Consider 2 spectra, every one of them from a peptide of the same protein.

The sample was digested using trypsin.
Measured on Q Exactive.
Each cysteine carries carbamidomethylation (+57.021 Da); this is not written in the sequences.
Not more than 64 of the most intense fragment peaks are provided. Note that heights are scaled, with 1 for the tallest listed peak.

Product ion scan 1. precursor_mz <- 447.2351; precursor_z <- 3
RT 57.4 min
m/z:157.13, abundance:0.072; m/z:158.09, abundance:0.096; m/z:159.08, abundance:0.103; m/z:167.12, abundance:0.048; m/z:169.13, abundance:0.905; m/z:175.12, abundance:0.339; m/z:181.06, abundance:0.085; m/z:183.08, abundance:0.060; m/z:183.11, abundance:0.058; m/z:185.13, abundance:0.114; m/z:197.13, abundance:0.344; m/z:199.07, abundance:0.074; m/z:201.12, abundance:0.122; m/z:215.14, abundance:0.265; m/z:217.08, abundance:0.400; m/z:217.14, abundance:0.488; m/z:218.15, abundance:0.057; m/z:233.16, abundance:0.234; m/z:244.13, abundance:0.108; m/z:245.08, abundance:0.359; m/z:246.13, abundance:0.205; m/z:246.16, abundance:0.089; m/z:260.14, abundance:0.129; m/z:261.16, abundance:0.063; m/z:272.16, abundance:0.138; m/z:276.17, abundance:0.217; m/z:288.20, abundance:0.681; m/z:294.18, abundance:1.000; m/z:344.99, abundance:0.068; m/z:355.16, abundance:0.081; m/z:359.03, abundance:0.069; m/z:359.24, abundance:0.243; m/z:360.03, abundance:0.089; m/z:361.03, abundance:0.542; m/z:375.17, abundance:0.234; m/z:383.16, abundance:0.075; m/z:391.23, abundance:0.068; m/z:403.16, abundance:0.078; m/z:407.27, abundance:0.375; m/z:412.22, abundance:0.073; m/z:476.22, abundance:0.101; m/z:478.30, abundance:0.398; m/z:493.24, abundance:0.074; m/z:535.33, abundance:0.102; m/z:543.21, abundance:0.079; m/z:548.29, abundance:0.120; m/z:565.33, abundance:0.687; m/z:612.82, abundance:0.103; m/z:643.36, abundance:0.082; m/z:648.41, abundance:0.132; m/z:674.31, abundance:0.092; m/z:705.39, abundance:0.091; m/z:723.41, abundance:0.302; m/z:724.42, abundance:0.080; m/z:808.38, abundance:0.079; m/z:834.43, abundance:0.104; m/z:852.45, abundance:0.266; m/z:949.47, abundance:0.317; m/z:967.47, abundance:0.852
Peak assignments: 217.14 -> a2, 272.16 -> int(SAL), 276.17 -> y2-H2O, 294.18 -> y2, 375.17 -> int(MKD), 407.27 -> y3, 478.30 -> y4, 548.29 -> y10++, 565.33 -> y5, 674.31 -> b6, 705.39 -> y7-H2O, 723.41 -> y7, 834.43 -> y8-H2O, 852.45 -> y8, 949.47 -> y9-H2O, 967.47 -> y9
Peptide call: IMKDEGTSALFK (confidence 99%)

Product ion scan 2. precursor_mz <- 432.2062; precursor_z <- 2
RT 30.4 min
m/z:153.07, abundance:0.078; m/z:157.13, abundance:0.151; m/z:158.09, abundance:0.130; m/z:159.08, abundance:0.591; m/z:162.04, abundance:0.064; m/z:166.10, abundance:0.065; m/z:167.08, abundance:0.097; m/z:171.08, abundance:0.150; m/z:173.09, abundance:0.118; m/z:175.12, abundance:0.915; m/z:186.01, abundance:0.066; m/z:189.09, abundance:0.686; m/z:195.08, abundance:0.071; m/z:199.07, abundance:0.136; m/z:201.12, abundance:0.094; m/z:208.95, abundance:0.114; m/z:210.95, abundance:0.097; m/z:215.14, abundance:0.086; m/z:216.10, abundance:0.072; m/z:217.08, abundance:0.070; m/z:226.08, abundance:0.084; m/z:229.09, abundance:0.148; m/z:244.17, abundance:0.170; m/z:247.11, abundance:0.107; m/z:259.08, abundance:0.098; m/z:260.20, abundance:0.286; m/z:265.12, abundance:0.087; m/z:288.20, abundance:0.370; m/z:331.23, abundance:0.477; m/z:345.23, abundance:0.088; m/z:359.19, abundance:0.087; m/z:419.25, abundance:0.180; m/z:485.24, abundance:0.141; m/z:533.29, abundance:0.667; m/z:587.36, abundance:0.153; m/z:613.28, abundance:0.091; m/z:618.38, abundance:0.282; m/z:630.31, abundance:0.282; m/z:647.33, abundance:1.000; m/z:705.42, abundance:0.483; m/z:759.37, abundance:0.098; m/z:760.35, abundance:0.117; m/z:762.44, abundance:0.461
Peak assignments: 158.09 -> y1-NH3, 175.12 -> y1, 189.09 -> a2, 199.07 -> b2-H2O, 216.10 -> int(TN), 217.08 -> b2, 229.09 -> int(NN), 288.20 -> y2, 419.25 -> y3, 533.29 -> y4, 630.31 -> y5-NH3, 647.33 -> y5
Peptide call: DTNNMLR (confidence 98%)

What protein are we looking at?
ADP/ATP translocase (ANT1, B8BR30, Thalassiosira pseudonana).

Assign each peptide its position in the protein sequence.
DTNNMLR (202-208), IMKDEGTSALFK (260-271).

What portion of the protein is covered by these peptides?
6% of the sequence (19 out of 302 residues).